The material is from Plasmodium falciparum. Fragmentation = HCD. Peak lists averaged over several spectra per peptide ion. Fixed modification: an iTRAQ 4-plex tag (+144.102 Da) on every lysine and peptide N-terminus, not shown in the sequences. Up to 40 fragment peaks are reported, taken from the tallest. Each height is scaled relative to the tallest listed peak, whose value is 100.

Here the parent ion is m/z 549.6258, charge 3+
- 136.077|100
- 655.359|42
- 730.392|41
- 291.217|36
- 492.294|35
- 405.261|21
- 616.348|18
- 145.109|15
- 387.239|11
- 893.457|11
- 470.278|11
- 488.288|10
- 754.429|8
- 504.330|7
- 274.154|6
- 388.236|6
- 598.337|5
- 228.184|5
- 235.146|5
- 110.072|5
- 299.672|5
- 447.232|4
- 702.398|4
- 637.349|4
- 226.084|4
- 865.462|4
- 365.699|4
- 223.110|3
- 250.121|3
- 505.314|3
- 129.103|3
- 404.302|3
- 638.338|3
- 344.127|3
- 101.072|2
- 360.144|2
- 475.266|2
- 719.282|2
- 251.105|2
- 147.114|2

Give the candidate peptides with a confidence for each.
ELTQNYVYSNK
Probability: 99%
Could also be: n/a

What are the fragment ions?
| m/z | ion |
|---|---|
| 291.217 | y1 +K |
| 405.261 | y2 +N |
| 492.294 | y3 +S |
| 655.359 | y4 +Y |
| 754.429 | y5 +V |
| 274.154 | b1 +E |
| 387.239 | b2 +L |
| 488.288 | b3 +T |
| 616.348 | b4 +Q |
| 730.392 | b5 +N |
| 893.457 | b6 +Y |
| 388.236 | y2-NH3 |
| 475.266 | y3-NH3 |
| 637.349 | y4-H2O |
| 638.338 | y4-NH3 |
| 470.278 | b3-H2O |
| 598.337 | b4-H2O |
| 702.398 | a5 |
| 865.462 | a6 |
| 223.110 | internal-YS-CO |
| 251.105 | internal-YS |
| 101.072 | Q immonium |
| 136.077 | Y immonium |
| 145.109 | whole tag |

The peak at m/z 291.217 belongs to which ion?
m/z 291.217 is y1: the last residue (K), charge 1+.

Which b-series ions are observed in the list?
b1, b2, b3, b4, b5 and b6.